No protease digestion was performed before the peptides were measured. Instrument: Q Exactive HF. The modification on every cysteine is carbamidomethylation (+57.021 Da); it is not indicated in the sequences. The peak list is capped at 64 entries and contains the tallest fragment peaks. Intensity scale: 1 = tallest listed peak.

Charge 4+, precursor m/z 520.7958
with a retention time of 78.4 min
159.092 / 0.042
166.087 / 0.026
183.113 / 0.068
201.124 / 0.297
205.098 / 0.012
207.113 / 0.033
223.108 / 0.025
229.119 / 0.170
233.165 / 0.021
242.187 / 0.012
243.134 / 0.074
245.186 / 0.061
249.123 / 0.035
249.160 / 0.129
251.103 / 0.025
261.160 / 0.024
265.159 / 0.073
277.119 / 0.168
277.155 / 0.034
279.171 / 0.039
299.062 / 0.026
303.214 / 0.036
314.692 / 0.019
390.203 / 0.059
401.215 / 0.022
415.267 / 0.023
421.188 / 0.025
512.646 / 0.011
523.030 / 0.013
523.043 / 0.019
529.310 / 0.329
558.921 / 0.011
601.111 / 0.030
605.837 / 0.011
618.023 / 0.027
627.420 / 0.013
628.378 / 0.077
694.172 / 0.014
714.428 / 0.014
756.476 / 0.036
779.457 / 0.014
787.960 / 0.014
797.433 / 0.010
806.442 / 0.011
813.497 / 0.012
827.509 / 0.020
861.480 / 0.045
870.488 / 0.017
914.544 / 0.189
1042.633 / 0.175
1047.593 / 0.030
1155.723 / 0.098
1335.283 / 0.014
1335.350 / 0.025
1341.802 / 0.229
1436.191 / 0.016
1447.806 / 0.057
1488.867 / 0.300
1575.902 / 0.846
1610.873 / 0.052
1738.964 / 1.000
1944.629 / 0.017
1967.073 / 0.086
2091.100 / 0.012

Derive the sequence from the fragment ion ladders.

The 4+ precursor ion, m/z 520.7958, has neutral mass 2079.154 Da.

Stepping through the y ions from the C-terminus, beginning from water plus a proton (19.018):
y2 303.214: +284.196 = maybe K + R; order not shown
y4 529.310: +226.096 = maybe E + P; order not shown
y5 628.378: +99.068 = V
y6 756.476: +128.098 = K
y7 827.509: +71.033 = A
y8 914.544: +87.035 = S
y9 1042.633: +128.089 = K
y10 1155.723: +113.090 = L/I
y11 1341.802: +186.079 = W
y12 1488.867: +147.065 = F
y13 1575.902: +87.035 = S
y14 1738.964: +163.062 = Y
y16 1967.073: +228.109 = maybe D + L/I, or E + V, or M + P; order not shown
The gap from the last y ion to the whole peptide (MH+) is 113.09, which corresponds to L/I

Together the steps give L(228.109 Da)YSFWLKSAKV(226.096 Da)(284.196 Da), with each open stretch written as its mass. L = Leu or Ile.

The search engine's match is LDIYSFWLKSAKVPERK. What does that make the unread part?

Gap 228.109 -> DI (228.111)
Gap 226.096 -> PE (226.095)
Gap 284.196 -> RK (284.196)
Its calculated mass is 2079.152 Da, and the precursor gives 2079.154.

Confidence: high, 99%
What each peak is: 159.092 [immonium W]; 201.124 [a2]; 223.108 [internal YS-CO]; 229.119 [b2]; 242.187 [internal LK]; 249.160 [internal IY-CO]; 251.103 [internal YS]; 265.159 [y4++]; 277.155 [internal IY]; 303.214 [y2]; 314.692 [y5++]; 415.267 [internal KSAK]; 421.188 [internal SFW]; 529.310 [y4]; 618.023 [y15+++]; 628.378 [y5]; 756.476 [y6]; 779.457 [y13-H2O++]; 827.509 [y7]; 861.480 [y14-NH3++]; 914.544 [y8]; 1042.633 [y9]; 1155.723 [y10]; 1341.802 [y11]; 1488.867 [y12]; 1575.902 [y13]; 1738.964 [y14]; 1967.073 [y16]